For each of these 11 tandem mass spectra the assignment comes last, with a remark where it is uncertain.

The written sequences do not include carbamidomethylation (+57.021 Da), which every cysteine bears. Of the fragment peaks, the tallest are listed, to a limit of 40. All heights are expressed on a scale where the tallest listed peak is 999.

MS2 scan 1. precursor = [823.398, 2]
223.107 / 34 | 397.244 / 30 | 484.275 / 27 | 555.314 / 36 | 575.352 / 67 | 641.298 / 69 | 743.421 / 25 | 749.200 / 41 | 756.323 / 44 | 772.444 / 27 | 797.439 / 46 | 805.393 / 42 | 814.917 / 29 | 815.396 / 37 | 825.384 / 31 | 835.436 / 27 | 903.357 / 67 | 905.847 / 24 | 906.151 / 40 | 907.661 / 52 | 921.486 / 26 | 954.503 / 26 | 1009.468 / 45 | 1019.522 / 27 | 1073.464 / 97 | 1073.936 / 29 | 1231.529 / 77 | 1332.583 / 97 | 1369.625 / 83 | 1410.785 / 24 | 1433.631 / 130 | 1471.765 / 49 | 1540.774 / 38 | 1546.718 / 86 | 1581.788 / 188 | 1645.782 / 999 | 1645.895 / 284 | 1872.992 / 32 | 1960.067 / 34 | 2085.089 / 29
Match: VLTTSAGIM[Oxidation]DHEEAR
Confidence: very high
Mods: oxidation on M9
Calculated mass: 1644.7777 Da
Observed mass: 1644.781 Da
Peak annotations:
* 641.30 = y5
* 756.32 = y6
* 903.36 = y7
* 1073.46 = y9
* 1231.53 = y11
* 1332.58 = y12
* 1433.63 = y13
* 1546.72 = y14
* 743.42 = b8
* 1009.47 = y9-CH4SO
* 1369.63 = y13-CH4SO
* 397.24 = b4-H2O
* 484.28 = b5-H2O
* 555.31 = b6-H2O
* 1645.78 = prec

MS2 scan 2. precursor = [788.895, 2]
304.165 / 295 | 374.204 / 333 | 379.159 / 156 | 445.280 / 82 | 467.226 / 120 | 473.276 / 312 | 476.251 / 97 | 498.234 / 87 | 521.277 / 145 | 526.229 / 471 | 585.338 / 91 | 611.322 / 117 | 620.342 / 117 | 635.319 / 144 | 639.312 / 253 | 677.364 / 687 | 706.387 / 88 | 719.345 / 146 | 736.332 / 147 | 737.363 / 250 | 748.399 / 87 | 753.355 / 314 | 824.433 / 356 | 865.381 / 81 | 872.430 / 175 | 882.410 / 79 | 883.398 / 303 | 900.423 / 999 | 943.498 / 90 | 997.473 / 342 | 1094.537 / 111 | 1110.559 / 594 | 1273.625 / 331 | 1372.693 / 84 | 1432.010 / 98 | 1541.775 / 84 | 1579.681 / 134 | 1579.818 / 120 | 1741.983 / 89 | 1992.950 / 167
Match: YSQFINFPIYVW
Confidence: very high
Mods: none
Calculated mass: 1575.7762 Da
Observed mass: 1575.775 Da
Peak annotations:
* 304.17 = y2
* 467.23 = y3
* 677.36 = y5
* 824.43 = y6
* 379.16 = b3
* 526.23 = b4
* 639.31 = b5
* 753.36 = b6
* 900.42 = b7
* 997.47 = b8
* 1110.56 = b9
* 1273.63 = b10
* 1372.69 = b11
* 736.33 = b6-NH3
* 882.41 = b7-H2O
* 883.40 = b7-NH3
* 498.23 = a4
* 611.32 = a5
* 872.43 = a7
* 374.20 = int(PIY)
* 473.28 = int(PIYV)
* 476.25 = int(SQFI)
* 521.28 = int(FPIY)

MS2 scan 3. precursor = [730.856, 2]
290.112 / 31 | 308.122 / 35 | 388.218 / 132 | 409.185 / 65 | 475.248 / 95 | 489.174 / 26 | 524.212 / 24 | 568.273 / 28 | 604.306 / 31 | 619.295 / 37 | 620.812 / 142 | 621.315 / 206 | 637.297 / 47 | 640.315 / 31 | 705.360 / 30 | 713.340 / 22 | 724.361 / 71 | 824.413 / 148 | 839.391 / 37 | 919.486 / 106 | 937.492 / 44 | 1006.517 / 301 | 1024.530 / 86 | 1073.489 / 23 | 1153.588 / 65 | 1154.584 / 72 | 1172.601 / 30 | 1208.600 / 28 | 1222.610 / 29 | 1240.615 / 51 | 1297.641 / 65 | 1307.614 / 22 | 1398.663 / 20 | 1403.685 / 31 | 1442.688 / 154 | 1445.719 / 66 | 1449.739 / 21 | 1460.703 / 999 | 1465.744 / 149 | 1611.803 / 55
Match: GYSFS[Dehydrated]LTTFSPSGK
Confidence: high
Mods: dehydration on S5
Calculated mass: 1459.6983 Da
Observed mass: 1459.697 Da
Peak annotations:
* 388.22 = y4
* 475.25 = y5
* 824.41 = y8
* 937.49 = y9
* 1006.52 = y10
* 1153.59 = y11
* 1240.62 = y12
* 620.81 = y12(2+)
* 1403.69 = y13
* 308.12 = b3
* 524.21 = b5
* 637.30 = b6
* 839.39 = b8
* 1073.49 = b10
* 604.31 = y6-H2O
* 705.36 = y7-H2O
* 919.49 = y9-H2O
* 1222.61 = y12-H2O
* 290.11 = b3-H2O
* 1460.70 = prec
* 621.32 = y12(2+) iso1
* 1154.58 = y11 iso1

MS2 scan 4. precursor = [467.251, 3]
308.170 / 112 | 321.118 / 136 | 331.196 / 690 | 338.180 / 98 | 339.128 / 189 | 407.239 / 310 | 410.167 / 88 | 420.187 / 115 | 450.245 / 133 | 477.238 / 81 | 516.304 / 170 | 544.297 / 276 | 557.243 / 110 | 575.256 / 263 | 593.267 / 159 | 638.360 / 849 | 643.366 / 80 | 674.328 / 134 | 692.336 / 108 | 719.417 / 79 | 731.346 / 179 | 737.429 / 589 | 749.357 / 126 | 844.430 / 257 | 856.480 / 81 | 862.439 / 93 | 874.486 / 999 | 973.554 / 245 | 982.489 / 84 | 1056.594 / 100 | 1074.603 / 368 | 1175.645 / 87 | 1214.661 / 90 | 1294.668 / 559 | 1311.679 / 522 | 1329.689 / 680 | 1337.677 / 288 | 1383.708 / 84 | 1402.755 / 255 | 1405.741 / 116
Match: ANGT[Dehydrated]TVHVGIHPSK
Confidence: low
Could also be: ANGTT[Dehydrated]VHVGIHPSK (low)
Localization is not certain.
Observed mass: 1398.731 Da
Peak annotations (best match):
* 331.20 = y3
* 638.36 = y6
* 737.43 = y7
* 874.49 = y8
* 973.55 = y9
* 1074.60 = y10
* 1214.66 = y12
* 450.25 = y4-H2O
* 719.42 = y7-H2O
* 856.48 = y8-H2O
* 1056.59 = y10-H2O
* 1311.68 = y13-NH3
* 410.17 = b5-NH3
* 308.17 = int(GIH)
* 338.18 = int(TVH)
* 407.24 = int(HVGI)

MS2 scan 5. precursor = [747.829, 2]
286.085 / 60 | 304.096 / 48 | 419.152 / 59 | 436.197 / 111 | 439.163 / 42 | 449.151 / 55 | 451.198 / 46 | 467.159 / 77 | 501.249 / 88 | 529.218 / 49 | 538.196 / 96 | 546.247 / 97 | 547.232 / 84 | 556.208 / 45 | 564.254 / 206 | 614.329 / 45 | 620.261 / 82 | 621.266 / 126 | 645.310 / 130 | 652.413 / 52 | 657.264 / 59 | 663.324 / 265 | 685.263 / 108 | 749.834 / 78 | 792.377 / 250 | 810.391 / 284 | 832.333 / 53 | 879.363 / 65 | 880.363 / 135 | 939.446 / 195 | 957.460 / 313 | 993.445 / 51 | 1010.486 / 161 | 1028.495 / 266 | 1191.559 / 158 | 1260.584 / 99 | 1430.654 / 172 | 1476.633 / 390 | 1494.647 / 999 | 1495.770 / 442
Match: M[Oxidation]SS[Dehydrated]YAFFVQTCR
Confidence: moderate
Could also be: M[Oxidation]S[Dehydrated]SYAFFVQTCR (very low)
Localization is not certain.
Observed mass: 1493.643 Da
Peak annotations (best match):
* 436.20 = y3
* 564.25 = y4
* 663.32 = y5
* 810.39 = y6
* 957.46 = y7
* 1028.50 = y8
* 1191.56 = y9
* 1260.58 = y10
* 304.10 = b3
* 467.16 = b4
* 538.20 = b5
* 685.26 = b6
* 832.33 = b7
* 546.25 = y4-H2O
* 547.23 = y4-NH3
* 645.31 = y5-H2O
* 792.38 = y6-H2O
* 939.45 = y7-H2O
* 1010.49 = y8-H2O
* 286.09 = b3-H2O
* 449.15 = b4-H2O
* 621.27 = b6-CH4SO
* 439.16 = a4
* 657.26 = a6
* 1494.65 = prec
* 451.20 = int(S[Dehydrated]YAF)

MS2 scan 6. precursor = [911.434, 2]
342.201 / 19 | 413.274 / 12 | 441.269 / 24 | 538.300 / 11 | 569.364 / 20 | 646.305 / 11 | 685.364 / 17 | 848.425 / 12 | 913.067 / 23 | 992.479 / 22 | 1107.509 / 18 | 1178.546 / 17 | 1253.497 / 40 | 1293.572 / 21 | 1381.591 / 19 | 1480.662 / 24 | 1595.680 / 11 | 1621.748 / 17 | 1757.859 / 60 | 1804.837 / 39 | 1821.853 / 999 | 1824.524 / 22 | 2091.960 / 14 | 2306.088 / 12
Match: LLDVKPWDDETDM[Oxidation]TK
Confidence: high
Mods: oxidation on M13
Calculated mass: 1820.8502 Da
Observed mass: 1820.853 Da
Peak annotations:
* 1253.50 = y10
* 1381.59 = y11
* 1480.66 = y12
* 1595.68 = y13
* 342.20 = b3
* 441.27 = b4
* 569.36 = b5
* 413.27 = a4
* 1821.85 = prec

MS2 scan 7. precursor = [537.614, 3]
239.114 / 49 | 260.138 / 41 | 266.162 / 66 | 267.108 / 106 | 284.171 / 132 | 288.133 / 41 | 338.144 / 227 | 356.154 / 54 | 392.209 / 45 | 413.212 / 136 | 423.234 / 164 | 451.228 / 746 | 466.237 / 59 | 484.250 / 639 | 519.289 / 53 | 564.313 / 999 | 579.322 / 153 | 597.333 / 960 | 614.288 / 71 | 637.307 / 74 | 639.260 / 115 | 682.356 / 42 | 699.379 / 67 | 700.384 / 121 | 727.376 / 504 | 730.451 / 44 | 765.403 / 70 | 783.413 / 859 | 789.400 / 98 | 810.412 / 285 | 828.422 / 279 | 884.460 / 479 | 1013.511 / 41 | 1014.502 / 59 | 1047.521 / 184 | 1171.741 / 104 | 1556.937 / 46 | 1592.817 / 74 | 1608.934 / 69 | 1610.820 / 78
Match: HEALLYTWLAEHK
Confidence: very high
Mods: none
Calculated mass: 1609.8253 Da
Observed mass: 1609.820 Da
Peak annotations:
* 284.17 = y2
* 413.21 = y3
* 484.25 = y4
* 597.33 = y5
* 783.41 = y6
* 392.21 = y6(2+)
* 884.46 = y7
* 1047.52 = y8
* 267.11 = b2
* 338.14 = b3
* 451.23 = b4
* 564.31 = b5
* 727.38 = b6
* 828.42 = b7
* 1014.50 = b8
* 266.16 = y2-H2O
* 466.24 = y4-H2O
* 579.32 = y5-H2O
* 765.40 = y6-H2O
* 810.41 = b7-H2O
* 239.11 = a2
* 423.23 = a4
* 699.38 = a6
* 1610.82 = prec
* 260.14 = int(TW-CO)
* 288.13 = int(TW)

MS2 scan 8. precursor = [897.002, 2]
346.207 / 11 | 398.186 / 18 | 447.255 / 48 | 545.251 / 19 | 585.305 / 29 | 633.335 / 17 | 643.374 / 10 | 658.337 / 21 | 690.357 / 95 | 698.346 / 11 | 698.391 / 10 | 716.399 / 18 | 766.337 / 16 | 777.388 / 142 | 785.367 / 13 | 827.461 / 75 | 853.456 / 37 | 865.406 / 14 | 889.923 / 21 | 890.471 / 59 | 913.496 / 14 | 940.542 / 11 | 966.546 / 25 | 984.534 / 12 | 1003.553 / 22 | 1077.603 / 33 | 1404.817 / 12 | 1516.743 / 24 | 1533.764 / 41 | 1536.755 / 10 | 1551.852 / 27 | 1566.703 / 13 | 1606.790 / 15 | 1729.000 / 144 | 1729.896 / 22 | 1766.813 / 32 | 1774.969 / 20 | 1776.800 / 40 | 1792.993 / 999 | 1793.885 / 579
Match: LQM[Oxidation]ITIHLPSPVTAQK
Confidence: high
Mods: oxidation on M3
Calculated mass: 1791.9917 Da
Observed mass: 1791.989 Da
Peak annotations:
* 346.21 = y3
* 447.26 = y4
* 643.37 = y6
* 827.46 = y8
* 940.54 = y9
* 1077.60 = y10
* 1404.82 = y13
* 1551.85 = y14
* 716.40 = b6
* 853.46 = b7
* 966.55 = b8
* 585.31 = b5-H2O
* 698.39 = b6-H2O
* 1792.99 = prec

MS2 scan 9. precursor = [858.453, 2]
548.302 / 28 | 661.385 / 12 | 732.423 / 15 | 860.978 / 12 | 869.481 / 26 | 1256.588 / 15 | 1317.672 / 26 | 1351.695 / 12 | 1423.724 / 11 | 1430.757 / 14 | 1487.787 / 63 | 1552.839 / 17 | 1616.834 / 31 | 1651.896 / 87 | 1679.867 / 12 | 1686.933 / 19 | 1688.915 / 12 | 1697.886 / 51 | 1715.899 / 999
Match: VEGLM[Oxidation]TTVHAITATQK
Confidence: very high
Mods: oxidation on M5
Calculated mass: 1714.8924 Da
Observed mass: 1714.891 Da
Peak annotations:
* 548.30 = y5
* 661.39 = y6
* 732.42 = y7
* 869.48 = y8
* 1317.67 = y12
* 1430.76 = y13
* 1487.79 = y14
* 1616.83 = y15
* 1423.72 = b14-H2O
* 1715.90 = prec

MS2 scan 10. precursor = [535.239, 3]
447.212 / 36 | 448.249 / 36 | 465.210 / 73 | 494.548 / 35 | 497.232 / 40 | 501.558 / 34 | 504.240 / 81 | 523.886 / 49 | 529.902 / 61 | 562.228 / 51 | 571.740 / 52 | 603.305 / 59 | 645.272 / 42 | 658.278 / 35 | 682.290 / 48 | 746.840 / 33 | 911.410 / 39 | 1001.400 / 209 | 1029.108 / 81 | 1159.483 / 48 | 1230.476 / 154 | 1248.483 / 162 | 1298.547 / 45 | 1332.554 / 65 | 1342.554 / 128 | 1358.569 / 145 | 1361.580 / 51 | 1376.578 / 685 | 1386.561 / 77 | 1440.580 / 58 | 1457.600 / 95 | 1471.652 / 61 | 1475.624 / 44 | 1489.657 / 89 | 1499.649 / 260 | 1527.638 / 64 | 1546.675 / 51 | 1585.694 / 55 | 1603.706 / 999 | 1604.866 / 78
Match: NISFTVWDVGGQDK plus a calcium ion in place of two protons (+37.947 Da), site not determined
Confidence: high
Observed mass: 1602.695 Da
Peak annotations:
* 447.21 = y4
* 504.24 = y5
* 603.31 = y6
* 571.74 = y10(2+)
* 645.27 = y11(2+)
* 1376.58 = y12
* 1489.66 = y13
* 1001.40 = b8
* 1342.55 = b12
* 1457.60 = b13
* 1358.57 = y12-H2O
* 1471.65 = y13-H2O
* 1440.58 = b13-NH3
* 1603.71 = prec

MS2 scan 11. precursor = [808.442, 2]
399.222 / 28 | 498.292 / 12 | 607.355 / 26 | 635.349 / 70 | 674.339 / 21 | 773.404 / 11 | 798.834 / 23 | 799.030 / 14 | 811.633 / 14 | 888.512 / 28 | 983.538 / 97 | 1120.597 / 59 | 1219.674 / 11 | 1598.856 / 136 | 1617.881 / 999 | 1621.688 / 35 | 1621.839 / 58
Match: QSVYHLHIHVLGGR
Confidence: very low
Could also be: QSVYHIHLHVLGGR (very low)
Leucine and isoleucine cannot be told apart here.
Observed mass: 1614.869 Da
Peak annotations (best match):
* 888.51 = y8

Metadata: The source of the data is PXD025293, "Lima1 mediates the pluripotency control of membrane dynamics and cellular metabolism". Species: Mus musculus. Proximity-biotinylated lysates (1 mg) digested with LysC/trypsin; biotinylated peptides enriched with anti-biotin antibody beads; C18 Stage tips; nanoElute C18 90 min gradient; timsTOF Pro positive mode PASEF. Proteins were subjected to digestion with trypsin. Instrument | timsTOF Pro. Charge deconvolution was applied to those fragments whose charge was readable.